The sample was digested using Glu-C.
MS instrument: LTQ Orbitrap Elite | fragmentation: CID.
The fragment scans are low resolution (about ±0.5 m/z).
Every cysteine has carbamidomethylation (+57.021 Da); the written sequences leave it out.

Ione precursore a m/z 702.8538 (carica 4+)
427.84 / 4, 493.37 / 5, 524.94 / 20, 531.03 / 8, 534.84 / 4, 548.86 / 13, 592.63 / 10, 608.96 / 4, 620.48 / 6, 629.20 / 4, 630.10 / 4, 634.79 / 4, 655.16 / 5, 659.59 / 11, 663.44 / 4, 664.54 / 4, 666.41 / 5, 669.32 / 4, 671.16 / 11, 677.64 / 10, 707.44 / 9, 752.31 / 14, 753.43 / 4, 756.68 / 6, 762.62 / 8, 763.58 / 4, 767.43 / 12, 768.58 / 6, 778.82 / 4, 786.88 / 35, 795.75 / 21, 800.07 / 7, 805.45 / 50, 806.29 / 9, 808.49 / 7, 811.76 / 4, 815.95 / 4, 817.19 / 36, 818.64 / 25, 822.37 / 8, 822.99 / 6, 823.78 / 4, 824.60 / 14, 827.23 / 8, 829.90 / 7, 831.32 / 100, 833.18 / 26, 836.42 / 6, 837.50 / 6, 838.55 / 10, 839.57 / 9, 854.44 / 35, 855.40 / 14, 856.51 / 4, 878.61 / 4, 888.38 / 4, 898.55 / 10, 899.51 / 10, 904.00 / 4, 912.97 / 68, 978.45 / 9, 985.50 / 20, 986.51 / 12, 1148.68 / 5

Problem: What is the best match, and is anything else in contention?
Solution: {"RIMKAQALRDTSMSAYMSSRKTFE": "almost certain, 99%"}

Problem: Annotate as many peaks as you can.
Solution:
b(10)++: 592.63
b(12)-H2O++: 677.64
b(13)++: 752.31
b(20)+++ or y(13)++: 762.62
y(6): 767.43
y(6) iso1: 768.58
b(14)-H2O++ or b(14)-NH3++: 786.88
b(14)++: 795.75
b(21)+++: 805.45
b(15)++: 831.32
y(7)-H2O: 836.42
y(7): 854.44
y(7) iso1: 855.40
b(17)++: 978.45
y(8): 985.50
y(8) iso1: 986.51
y(9): 1148.68

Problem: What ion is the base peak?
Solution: The peak at m/z 831.32 is assigned to b(15)++, which represents the first 15 residues (RIMKAQALRDTSMSA), charge 2+.